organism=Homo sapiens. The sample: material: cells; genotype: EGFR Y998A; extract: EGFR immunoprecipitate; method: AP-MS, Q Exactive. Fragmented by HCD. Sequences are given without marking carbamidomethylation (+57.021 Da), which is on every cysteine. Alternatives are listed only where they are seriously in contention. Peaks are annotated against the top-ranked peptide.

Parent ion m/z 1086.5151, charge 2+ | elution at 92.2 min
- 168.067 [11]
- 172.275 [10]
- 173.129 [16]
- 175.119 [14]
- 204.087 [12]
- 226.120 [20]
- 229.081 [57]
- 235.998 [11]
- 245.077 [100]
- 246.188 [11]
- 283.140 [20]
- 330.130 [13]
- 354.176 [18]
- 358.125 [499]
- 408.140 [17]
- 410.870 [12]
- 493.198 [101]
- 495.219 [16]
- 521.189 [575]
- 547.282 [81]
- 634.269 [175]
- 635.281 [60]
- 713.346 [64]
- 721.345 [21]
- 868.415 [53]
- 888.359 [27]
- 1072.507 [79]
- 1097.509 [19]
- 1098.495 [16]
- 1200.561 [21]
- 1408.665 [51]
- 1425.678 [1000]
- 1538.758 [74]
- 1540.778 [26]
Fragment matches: 175.12: y1 | 547.28: y5 | 721.35: y7 | 868.42: y8 | 1072.51: y10 | 1200.56: y11 | 1425.68: y13 | 713.35: y13++ | 1538.76: y14 | 229.08: b2 | 358.13: b3 | 521.19: b4 | 634.27: b5 | 1408.67: y13-NH3 | 330.13: a3 | 226.12: internal PQ | 245.08: internal DE | 354.18: internal PQQ | 408.14: internal DEY
Ranked matches:
1. [Acetyl]-ADEYLIPQQGFFSSPSTSR (99%)
Chemical formula: C97H142N24O33 | Calculated monoisotopic mass: 2171.0171 Da | Precursor mass error: -0.7 ppm | Source protein: Epidermal growth factor receptor (EGFR, P00533) | Protein's organism: Homo sapiens | Stretches of unproven order: A1-D2, P7-Q8, G10-F11, P15-S18